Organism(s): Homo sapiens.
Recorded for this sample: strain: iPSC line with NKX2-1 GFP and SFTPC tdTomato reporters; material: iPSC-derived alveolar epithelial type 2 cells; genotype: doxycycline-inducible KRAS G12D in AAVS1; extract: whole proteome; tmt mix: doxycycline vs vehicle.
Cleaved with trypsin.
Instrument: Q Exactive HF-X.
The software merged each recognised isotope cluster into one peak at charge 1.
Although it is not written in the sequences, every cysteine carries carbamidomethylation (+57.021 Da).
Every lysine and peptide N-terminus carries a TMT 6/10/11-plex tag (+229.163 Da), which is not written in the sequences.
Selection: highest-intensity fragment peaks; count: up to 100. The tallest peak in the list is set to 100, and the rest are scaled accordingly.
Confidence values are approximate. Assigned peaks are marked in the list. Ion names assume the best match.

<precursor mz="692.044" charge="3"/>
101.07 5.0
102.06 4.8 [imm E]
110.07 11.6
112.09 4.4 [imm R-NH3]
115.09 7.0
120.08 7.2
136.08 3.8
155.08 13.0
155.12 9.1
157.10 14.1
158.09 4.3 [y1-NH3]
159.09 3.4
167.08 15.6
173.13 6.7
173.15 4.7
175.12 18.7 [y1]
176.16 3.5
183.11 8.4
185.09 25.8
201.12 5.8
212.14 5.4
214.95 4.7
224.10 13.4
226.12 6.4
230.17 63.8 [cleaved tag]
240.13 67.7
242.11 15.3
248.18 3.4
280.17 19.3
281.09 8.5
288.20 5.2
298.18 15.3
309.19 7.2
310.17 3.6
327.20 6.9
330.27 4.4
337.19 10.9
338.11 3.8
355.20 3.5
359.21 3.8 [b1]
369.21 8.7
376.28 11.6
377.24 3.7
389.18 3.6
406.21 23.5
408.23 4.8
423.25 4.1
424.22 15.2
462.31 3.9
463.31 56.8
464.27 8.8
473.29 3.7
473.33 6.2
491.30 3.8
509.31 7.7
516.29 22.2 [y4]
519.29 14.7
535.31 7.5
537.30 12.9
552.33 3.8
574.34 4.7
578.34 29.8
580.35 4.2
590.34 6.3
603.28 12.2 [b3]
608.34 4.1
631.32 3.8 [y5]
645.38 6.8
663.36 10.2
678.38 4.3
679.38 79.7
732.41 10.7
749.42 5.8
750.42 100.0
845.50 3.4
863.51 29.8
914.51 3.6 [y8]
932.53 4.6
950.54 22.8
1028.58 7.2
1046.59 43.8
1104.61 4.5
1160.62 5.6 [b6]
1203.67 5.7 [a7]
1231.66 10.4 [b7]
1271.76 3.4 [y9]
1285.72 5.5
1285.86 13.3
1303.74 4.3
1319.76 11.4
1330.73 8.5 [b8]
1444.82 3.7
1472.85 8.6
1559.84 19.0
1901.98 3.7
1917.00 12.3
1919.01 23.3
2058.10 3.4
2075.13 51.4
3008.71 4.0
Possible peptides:
1) EEDAEKAVIDLNNR, 0.90
Molecular formula: C82[13C]8H150N22[15N]2O31; Monoisotopic mass: 2073.1108 Da; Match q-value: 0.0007; Protein match: Splicing factor U2AF 35 kDa subunit (U2AF1, Q01081); Protein positions: 120-133; Order taken from the database: E2-D3, A4-E5, L11-N13